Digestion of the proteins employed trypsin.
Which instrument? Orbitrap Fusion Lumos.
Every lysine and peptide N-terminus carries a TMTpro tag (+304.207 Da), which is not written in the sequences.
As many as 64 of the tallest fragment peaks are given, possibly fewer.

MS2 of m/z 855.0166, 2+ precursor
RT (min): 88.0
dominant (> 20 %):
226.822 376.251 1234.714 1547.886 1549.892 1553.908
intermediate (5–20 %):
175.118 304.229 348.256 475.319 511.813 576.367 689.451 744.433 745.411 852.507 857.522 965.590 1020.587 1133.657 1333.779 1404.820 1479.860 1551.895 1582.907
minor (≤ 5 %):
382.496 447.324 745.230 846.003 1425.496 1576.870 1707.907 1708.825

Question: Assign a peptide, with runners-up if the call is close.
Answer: AVTLYLGAVAATVR - secure

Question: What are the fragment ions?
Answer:
- 1234.714: y12
- 376.251: b1
- 1333.779: y13
- 852.507: b5
- 475.319: b2
- 576.367: b3
- 1020.587: y10
- 689.451: b4
- 744.433: y8
- 857.522: y9
- 1133.657: y11
- 965.590: b6
- 175.118: y1
- 348.256: a1
- 846.003: prec-H2O²⁺
- 447.324: a2

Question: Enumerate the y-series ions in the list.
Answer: y1, y8, y9, y10, y11, y12 and y13.

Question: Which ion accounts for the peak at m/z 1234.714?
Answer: Identity of m/z 1234.714: y12 - the last 12 residues (TLYLGAVAATVR), charge 1+.

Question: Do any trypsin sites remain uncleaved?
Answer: No, none.

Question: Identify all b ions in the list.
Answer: b1, b2, b3, b4, b5 and b6.